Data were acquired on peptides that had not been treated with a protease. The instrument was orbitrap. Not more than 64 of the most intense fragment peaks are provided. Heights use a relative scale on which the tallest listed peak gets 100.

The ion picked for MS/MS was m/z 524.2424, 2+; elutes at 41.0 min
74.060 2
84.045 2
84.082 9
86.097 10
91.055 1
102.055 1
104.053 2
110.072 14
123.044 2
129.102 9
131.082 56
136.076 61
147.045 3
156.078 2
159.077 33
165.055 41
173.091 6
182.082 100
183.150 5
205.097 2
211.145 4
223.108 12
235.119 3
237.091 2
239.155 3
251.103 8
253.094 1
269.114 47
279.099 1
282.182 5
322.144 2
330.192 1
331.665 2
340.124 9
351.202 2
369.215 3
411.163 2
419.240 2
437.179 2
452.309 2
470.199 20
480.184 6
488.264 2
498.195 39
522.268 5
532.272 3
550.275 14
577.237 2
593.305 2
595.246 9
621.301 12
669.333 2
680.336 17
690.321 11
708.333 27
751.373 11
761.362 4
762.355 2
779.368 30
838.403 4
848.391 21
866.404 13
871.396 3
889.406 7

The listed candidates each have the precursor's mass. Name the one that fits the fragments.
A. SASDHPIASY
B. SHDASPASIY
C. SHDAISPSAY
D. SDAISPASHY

(A)

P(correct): 99%
Assignments: immonium L/I 86.10, immonium H 110.07, a2 131.08, immonium Y 136.08, b2 159.08, y1 182.08, internal PI-CO 183.15, internal PI 211.15, internal HP 235.12, y2-H2O 251.10, internal DH 253.09, y2 269.11, internal PIA 282.18, y3-H2O 322.14, internal SDH 340.12, internal PIAS 369.22, internal ASDH 411.16, internal HPIA 419.24, internal SDHP 437.18, a5 470.20, b5-H2O 480.18, b5 498.20, y5-H2O 532.27, b6-H2O 577.24, b6 595.25, y6-H2O 669.33, a7 680.34, b7-H2O 690.32, b7 708.33, a8 751.37, b8-H2O 761.36, b8 779.37, a9 838.40, b9-H2O 848.39, b9 866.40, y8-H2O 871.40, y8 889.41